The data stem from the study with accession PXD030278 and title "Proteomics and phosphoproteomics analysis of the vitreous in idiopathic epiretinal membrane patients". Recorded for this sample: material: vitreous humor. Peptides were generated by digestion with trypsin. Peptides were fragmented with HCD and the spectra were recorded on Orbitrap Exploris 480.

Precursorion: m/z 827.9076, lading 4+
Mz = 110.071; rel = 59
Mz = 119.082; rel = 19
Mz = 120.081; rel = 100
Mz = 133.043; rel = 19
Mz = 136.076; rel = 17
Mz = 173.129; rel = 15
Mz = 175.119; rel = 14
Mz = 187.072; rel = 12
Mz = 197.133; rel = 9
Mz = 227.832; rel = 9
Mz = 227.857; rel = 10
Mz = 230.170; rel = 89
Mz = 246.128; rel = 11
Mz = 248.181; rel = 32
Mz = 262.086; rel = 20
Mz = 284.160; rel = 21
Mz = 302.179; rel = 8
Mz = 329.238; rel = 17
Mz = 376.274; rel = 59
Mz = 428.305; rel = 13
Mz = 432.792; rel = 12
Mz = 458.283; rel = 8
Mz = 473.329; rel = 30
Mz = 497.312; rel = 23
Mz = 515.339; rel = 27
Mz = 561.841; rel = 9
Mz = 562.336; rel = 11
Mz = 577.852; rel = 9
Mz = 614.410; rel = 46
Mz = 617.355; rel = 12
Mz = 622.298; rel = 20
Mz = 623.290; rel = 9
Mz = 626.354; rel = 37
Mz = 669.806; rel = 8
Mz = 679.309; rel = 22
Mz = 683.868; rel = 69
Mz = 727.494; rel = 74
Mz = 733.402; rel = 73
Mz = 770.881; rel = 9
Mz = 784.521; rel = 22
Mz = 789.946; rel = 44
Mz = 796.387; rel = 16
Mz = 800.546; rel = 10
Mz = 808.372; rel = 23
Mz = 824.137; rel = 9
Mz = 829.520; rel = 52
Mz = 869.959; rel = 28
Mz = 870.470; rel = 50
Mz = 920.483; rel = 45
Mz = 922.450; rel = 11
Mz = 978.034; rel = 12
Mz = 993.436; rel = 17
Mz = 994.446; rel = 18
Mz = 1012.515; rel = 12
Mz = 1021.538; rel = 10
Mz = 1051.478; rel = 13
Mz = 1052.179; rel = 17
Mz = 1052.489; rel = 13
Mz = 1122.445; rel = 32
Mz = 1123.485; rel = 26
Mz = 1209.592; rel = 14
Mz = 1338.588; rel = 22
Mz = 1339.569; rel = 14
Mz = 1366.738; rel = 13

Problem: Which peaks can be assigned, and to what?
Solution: 110.071 (immonium H) | 120.081 (immonium F) | 133.043 (immonium C(cam)) | 187.072 (b2) | 230.170 (cleaved tag) | 262.086 (int TC[Carbamidomethyl]) | 376.274 (y1) | 432.792 (y3++) | 497.312 (y4++) | 561.841 (y5++) | 617.355 (y6-H2O++) | 622.298 (b6) | 626.354 (y6++) | 679.309 (b7) | 683.868 (y7++) | 733.402 (y8++) | 789.946 (y9++) | 869.959 (y10++) | 920.483 (y11++) | 993.436 (b10) | 994.446 (b10 iso1) | 1338.588 (b13-H2O) | 1339.569 (b13-NH3) | 1366.738 (y7)

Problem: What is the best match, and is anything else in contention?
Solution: ADVQAHGEGQEFSITC[Carbamidomethyl]LVDEEEMK[TMT6plex]K[TMT6plex] 99%